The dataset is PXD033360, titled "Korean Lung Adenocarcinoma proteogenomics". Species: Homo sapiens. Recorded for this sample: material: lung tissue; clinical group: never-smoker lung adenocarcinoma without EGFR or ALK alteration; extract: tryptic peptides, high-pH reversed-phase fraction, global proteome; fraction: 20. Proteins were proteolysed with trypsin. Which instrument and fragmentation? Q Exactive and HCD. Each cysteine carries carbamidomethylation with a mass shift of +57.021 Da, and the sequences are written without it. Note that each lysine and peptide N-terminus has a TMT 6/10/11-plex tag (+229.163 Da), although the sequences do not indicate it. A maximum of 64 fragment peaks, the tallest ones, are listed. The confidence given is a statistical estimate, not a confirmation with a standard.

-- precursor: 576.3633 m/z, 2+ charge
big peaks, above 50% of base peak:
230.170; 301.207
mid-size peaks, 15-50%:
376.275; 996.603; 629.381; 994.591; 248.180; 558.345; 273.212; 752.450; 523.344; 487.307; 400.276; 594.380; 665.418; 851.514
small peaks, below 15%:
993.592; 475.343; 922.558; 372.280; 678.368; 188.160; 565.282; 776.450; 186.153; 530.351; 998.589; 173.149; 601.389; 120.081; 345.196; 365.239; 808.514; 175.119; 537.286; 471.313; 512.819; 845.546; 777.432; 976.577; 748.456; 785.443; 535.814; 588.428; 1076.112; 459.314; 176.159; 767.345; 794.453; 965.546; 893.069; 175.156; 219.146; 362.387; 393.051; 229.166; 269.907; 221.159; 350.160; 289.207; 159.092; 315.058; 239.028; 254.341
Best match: AVSAAFK
Conf.: 0.99
Modifications: only the fixed ones; Elemental formula: C48[13C]8H92N10[15N]2O13; Calculated mass: 1150.7116 Da; Precursor error: +0.4 ppm; Share of listed intensity explained: 65%; Bonds covered: 6 of 6; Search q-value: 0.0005; Protein: Lumican (LUM, P51884); Residues: 175-181; Taxon: Homo sapiens; Observed mass: 1150.712 Da; Peptide ends: one end was not made by the enzyme
Peaks accounted for:
m/z 120.081: Imm-F
m/z 230.170: cleaved tag
m/z 273.212: a1
m/z 301.207: b1
m/z 372.280: a2
m/z 376.275: y1
m/z 400.276: b2
m/z 459.314: a3
m/z 487.307: b3
m/z 523.344: y2
m/z 530.351: a4
m/z 558.345: b4
m/z 594.380: y3
m/z 601.389: a5
m/z 629.381: b5
m/z 665.418: y4
m/z 748.456: a6
m/z 752.450: y5
m/z 776.450: b6
m/z 851.514: y6